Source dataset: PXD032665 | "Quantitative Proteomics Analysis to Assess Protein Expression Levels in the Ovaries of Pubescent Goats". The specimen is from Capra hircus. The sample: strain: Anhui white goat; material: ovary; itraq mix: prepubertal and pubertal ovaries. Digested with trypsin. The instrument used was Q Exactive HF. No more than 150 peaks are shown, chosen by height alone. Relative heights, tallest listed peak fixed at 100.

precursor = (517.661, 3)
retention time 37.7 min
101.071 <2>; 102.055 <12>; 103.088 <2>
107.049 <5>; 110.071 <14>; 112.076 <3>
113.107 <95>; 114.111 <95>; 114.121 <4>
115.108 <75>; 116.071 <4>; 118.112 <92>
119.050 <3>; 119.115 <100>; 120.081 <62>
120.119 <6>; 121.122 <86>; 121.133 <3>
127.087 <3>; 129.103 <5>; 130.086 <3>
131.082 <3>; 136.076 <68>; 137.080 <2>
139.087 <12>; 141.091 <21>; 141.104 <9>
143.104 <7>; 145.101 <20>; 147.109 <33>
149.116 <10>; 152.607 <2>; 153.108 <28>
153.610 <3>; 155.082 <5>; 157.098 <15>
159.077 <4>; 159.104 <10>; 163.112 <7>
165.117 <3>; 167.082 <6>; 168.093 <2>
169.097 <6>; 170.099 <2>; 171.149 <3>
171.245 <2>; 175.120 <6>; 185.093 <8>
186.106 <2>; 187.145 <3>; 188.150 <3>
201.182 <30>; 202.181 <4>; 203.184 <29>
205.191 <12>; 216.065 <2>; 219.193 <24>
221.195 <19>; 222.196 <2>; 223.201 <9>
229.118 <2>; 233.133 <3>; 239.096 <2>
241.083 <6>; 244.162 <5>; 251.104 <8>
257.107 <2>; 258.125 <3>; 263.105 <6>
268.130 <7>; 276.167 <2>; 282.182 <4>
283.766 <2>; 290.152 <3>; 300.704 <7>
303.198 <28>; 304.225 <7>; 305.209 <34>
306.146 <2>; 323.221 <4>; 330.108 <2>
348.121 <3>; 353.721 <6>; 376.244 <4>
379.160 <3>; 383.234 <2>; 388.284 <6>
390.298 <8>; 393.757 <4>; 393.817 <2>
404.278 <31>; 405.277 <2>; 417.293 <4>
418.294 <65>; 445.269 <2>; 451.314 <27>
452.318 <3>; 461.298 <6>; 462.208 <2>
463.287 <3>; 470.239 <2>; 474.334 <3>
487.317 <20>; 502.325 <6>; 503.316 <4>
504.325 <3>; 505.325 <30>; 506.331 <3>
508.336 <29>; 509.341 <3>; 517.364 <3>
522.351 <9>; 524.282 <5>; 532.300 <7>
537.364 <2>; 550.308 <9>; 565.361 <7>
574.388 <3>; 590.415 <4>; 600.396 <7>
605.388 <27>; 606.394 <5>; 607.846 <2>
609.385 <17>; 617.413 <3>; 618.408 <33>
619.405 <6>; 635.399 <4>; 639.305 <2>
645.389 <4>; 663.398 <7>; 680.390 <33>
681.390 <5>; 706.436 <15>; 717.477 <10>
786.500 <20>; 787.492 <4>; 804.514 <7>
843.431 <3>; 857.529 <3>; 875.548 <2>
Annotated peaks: 451.314 = y1, 508.336 = y2, 605.388 = y3, 303.198 = y3²⁺, 383.234 = y9³⁺, 404.278 = b1, 505.325 = b2, 618.408 = b3, 717.477 = b4, 804.514 = b5, 875.548 = b6, 487.317 = b2-H2O, 600.396 = b3-H2O, 786.500 = b5-H2O, 857.529 = b6-H2O, 590.415 = a3, 305.209 = tag ion, 113.107 = reporter ion, 114.111 = reporter ion, 114.121 = reporter ion, 115.108 = reporter ion, 118.112 = reporter ion, 119.115 = reporter ion, 120.119 = reporter ion, 121.122 = reporter ion, 452.318 = y1+i, 506.331 = b2+i, 509.341 = y2+i, 606.394 = y3+i
Potential peptides:
1. [iTRAQ8plex]-VTLVSAAPGK[iTRAQ8plex] (confidence 99%)
Mods: an iTRAQ 8-plex tag on the N-terminus and an iTRAQ 8-plex tag on K10
Molecular formula: C56[13C]14H123N17[15N]2O19
Intensity explained: 49%
Backbone bonds with an ion: 9 of 9
Order not fixed by the main ion series: none